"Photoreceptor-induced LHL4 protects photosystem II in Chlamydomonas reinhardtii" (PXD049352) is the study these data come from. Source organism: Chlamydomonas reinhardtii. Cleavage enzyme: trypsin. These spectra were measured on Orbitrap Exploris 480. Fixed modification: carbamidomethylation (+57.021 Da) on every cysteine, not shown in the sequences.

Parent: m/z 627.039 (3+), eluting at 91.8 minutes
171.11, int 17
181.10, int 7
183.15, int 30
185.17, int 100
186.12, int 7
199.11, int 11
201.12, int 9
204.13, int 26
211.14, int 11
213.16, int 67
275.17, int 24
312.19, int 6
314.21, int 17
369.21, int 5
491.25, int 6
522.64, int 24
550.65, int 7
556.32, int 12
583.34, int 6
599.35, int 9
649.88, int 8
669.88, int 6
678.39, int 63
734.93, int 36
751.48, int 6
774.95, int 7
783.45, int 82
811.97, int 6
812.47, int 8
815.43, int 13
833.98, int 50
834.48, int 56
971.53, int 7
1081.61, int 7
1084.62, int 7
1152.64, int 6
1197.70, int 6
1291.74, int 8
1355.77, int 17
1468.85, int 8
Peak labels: 185.17 = a2, 783.45 = y15++, 213.16 = b2, 678.39 = y13++, 834.48 = y16++ isotope, 833.98 = y16++, 734.93 = y14++, 183.15 = internal-PL-CO, 204.13 = y2, 275.17 = y3, 522.64 = y15+++, 171.11 = internal-LG, 314.21 = b3, 1355.77 = y13, 815.43 = y8, 556.32 = y16+++, 199.11 = internal-TP, 211.14 = internal-PL, 599.35 = y11++, 201.12 = internal-VT, 1468.85 = y14, 649.88 = y12++, 186.12 = y2-H2O, 1084.62 = y10, 774.95 = y15-NH3++, 181.10 = internal-TP-H2O, 971.53 = y9, 1197.70 = y11, 669.88 = y13-NH3++, 312.19 = internal-TPL, 491.25 = y5, 369.21 = internal-TPLG
Ranking:
1) LVTPLGTLLRPLNSEAGK	99%
Monoisotopic mass: 1878.0938 Da; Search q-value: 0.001; Source protein: Photosystem II reaction center protein H (psbH, P22666); Protein positions: 22-39; Protein's organism: Chlamydomonas reinhardtii; Observed mass: 1878.095 Da; Cleavage: one end was not made by the enzyme; Residues whose order the peaks leave open: L1-V2, P11-N13, S14-E15, G17-K18